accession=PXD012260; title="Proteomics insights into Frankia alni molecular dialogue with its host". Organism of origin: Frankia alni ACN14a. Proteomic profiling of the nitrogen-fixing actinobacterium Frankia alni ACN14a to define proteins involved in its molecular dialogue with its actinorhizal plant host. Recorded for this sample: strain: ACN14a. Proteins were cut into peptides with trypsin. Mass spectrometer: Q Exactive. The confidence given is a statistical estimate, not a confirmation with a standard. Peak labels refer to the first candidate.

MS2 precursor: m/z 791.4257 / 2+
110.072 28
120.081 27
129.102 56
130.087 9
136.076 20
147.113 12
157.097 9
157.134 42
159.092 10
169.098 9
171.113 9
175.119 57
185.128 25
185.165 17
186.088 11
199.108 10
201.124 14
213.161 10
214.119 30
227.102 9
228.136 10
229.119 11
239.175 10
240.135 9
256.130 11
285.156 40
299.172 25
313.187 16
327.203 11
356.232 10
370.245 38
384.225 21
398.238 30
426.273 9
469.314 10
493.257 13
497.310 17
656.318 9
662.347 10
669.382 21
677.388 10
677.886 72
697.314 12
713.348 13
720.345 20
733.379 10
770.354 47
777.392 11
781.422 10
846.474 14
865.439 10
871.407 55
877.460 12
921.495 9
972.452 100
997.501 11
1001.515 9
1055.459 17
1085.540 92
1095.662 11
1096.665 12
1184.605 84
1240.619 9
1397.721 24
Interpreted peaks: 175.119 = y1 +R, 493.257 = y4 +GFN, 656.318 = y5 +Y, 713.348 = y6 +G, 770.354 = y7 +G, 871.407 = y8 +T, 972.452 = y9 +T, 1085.540 = y10 +L, 1184.605 = y11 +V, 1397.721 = y14 +GGV, 185.128 = b2 +AI, 299.172 = b4 +GG, 398.238 = b5 +V, 497.310 = b6 +V, 662.347 = y13-NH3++, 157.134 = a2, 370.245 = a5, 469.314 = a6, 129.102 = int GV-CO, 157.097 = int GV, 171.113 = int IG, 185.165 = int VL-CO, 213.161 = int VL, 214.119 = int GGV, 228.136 = int IGG, 313.187 = int GGVV, 327.203 = int IGGV, 120.081 = imm(F), 136.076 = imm(Y)
Hits:
* AIGGVVLTTGGYGFNR - near certain
Precursor error: +3.6 ppm
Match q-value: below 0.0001
From protein: Reductase flavoprotein subunit (FRAAL3038, Q0RLC3)
Position in protein: 265-280
Organism: Frankia alni
Precursor neutral mass: 1580.837 Da